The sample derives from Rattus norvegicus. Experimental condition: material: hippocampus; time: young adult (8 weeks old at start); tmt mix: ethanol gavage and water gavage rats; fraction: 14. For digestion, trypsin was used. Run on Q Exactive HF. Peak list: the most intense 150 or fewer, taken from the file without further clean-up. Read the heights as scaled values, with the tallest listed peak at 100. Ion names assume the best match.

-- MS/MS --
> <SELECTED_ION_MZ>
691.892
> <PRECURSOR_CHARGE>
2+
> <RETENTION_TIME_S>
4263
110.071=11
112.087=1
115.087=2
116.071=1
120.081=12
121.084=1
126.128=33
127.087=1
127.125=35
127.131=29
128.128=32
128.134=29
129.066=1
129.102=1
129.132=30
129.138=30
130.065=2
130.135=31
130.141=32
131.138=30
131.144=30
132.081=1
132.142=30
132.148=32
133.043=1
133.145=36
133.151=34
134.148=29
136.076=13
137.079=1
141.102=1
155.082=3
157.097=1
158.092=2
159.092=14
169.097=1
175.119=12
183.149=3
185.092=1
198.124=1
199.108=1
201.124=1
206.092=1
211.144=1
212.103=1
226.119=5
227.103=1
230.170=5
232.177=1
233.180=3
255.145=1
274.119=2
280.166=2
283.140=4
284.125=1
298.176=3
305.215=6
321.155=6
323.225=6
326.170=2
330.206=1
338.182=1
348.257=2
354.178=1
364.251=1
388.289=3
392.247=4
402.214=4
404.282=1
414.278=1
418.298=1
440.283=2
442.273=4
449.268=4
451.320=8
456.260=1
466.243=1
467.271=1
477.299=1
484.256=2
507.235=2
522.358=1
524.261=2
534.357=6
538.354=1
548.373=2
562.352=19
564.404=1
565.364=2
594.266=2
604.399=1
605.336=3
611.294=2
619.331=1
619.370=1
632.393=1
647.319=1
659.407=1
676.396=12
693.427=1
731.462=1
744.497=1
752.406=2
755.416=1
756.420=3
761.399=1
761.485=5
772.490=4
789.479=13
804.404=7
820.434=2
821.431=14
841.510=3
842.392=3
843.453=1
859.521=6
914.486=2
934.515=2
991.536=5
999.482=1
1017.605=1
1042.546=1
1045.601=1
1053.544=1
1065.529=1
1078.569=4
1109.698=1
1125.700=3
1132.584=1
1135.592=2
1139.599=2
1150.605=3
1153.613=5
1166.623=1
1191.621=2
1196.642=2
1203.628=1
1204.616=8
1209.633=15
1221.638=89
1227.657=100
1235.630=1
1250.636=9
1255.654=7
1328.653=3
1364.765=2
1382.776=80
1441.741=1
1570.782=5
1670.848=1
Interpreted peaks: [(175.12, "y(1) +R"), (338.18, "y(2) +Y"), (524.26, "y(3) +W"), (611.29, "y(4) +S"), (821.43, "y(6) +PI"), (934.52, "y(7) +I"), (991.54, "y(8) +G"), (392.25, "b(1) +(+304.21)-S"), (449.27, "b(2) +G"), (562.35, "b(3) +I"), (659.41, "b(4) +P"), (772.49, "b(5) +I"), (859.52, "b(6) +S"), (1045.60, "b(7) +W"), (158.09, "y(1)-NH3"), (321.16, "y(2)-NH3"), (507.24, "y(3)-NH3"), (594.27, "y(4)-NH3"), (354.18, "y(5)-NH3^2+"), (804.40, "y(6)-NH3"), (402.21, "y(6)-H2O^2+"), (841.51, "b(6)-H2O"), (364.25, "a(1)"), (534.36, "a(3)"), (744.50, "a(5)"), (1017.61, "a(7)"), (1382.78, "p"), (280.17, "internal PIS-H2O"), (298.18, "internal PIS"), (484.26, "internal PISW"), (647.32, "internal PISWY"), (112.09, "R-NH3 immonium"), (136.08, "Y immonium"), (159.09, "W immonium"), (305.22, "intact tag"), (126.13, "reporter ion"), (127.13, "reporter ion"), (127.13, "reporter ion"), (128.13, "reporter ion"), (128.13, "reporter ion"), (129.13, "reporter ion"), (129.14, "reporter ion"), (130.14, "reporter ion"), (130.14, "reporter ion"), (131.14, "reporter ion"), (131.14, "reporter ion"), (132.14, "reporter ion"), (132.15, "reporter ion"), (133.15, "reporter ion"), (133.15, "reporter ion"), (134.15, "reporter ion"), (137.08, "Y immonium isotope")]
Match: (+304.21)-SGIPISWYR (prob. 0.99)
Mods: a TMTpro tag on the N-terminus
Formula: C59[13C]7H100N14[15N]2O16
Explained intensity: 62%
Cleavages seen: 8 of 8
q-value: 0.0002